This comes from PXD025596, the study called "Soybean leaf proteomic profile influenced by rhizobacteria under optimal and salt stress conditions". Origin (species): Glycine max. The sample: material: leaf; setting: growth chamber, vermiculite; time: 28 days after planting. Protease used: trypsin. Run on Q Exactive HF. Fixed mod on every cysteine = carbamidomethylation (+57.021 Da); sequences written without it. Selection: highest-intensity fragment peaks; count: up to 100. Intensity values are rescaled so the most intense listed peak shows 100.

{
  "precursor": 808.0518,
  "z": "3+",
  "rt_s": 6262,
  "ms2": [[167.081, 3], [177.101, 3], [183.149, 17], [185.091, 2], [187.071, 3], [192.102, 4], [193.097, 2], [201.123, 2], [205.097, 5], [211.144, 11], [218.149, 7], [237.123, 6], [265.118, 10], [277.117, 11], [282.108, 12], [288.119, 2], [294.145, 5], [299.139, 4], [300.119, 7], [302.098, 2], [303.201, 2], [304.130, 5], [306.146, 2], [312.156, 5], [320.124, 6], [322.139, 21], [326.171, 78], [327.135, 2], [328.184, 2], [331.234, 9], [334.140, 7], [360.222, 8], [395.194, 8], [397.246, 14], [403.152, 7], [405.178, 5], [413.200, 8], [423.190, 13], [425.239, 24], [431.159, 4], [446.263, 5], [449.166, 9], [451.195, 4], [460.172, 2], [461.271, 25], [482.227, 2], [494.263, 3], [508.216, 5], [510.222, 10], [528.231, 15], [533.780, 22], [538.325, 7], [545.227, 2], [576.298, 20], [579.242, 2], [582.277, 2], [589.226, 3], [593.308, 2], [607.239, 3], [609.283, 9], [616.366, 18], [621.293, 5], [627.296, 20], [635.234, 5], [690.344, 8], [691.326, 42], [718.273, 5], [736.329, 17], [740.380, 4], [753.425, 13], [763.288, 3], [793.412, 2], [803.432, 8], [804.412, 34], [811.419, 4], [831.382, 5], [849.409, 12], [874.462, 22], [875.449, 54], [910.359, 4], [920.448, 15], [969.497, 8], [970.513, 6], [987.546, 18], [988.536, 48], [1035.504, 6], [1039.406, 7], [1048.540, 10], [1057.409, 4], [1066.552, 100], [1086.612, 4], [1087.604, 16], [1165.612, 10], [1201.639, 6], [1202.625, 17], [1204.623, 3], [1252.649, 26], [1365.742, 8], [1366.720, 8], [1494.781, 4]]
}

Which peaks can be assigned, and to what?
218.15,y2
331.23,y3
446.26,y4
616.37,y6
753.43,y7
969.50,y9
1066.55,y10
533.78,y10++
1165.61,y11
1252.65,y12
1365.74,y13
1494.78,y14
322.14,b3
423.19,b4
1057.41,b10
201.12,y2-NH3
1048.54,y10-H2O
304.13,b3-H2O
405.18,b4-H2O
763.29,b8-H2O
910.36,b9-H2O
1039.41,b10-H2O
294.15,a3
395.19,a4
288.12,internal TGE
302.10,internal GED
320.12,internal DGF
334.14,internal GFE
397.25,internal ISVP
449.17,internal EDGF
451.20,internal PSEH
508.22,internal PSEHG

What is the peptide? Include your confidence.
TGYTGEDGFEISVPSEHGLDLAK
Conf.: firm
Likely co-fragmented peptide: DSPLDVIAINDTGGVK, charge 2, m/z 807.42; its peaks: b3 300.12, y3 303.20, y4 360.22, b4 413.20, y5 461.27, b5 528.23, y6 576.30, b6 627.30, y7 690.34, b7 740.38, b8 811.42, y9 874.46, y10 987.55, y11 1086.61, y12 1201.64